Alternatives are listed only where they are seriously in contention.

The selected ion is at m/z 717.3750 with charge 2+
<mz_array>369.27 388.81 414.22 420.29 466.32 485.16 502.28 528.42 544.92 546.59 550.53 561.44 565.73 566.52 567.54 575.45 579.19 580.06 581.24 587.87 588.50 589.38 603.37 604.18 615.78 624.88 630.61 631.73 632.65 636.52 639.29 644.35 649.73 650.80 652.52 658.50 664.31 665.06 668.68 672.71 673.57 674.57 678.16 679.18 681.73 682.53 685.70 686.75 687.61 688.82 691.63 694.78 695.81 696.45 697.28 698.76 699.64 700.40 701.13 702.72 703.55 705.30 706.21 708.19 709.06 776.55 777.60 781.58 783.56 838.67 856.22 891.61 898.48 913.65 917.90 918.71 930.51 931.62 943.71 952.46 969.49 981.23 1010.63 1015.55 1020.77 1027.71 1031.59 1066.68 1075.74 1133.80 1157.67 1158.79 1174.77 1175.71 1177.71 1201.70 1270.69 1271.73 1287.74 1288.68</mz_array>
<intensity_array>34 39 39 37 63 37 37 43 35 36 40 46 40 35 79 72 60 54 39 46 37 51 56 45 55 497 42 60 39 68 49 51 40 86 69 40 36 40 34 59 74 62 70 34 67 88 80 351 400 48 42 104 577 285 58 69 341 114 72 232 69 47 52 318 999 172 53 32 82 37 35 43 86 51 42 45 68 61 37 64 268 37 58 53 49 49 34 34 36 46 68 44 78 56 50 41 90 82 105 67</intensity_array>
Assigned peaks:
ion	m/z
y6	776.55
y7	891.61
y9	1133.80
b3	414.22
b7	913.65
b9	1174.77
b10	1287.74
b9-NH3	1157.67
b10-NH3	1270.69
precursor-H2O²⁺	708.19
y6 isotope	777.60
b9-NH3 isotope	1158.79
b9 isotope	1175.71
b10-NH3 isotope	1271.73
b10 isotope	1288.68
Candidates:
1. [+43.0058]-QEIEDRVNFLK (prob. 85%)
2. anything else (prob. 15%)
Precursor mass error: +3.1 ppm
Matched intensity: 14%
Protein: NH(3)-dependent NAD(+) synthetase (nadE, P08164)
Location: 21-31
Organism: Bacillus subtilis
Order not shown by the fragments: Q1-E2, R6-V7, N8-F9

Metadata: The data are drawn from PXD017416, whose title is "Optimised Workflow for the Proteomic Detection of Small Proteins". organism=Bacillus subtilis subsp. subtilis str. 168. Sample details: strain: 168 trp+; material: cells; extract: Lys-C digest; method: LTQ Orbitrap Elite, CID. Fragmented using CID. Fragment m/z values are accurate only to about 0.5.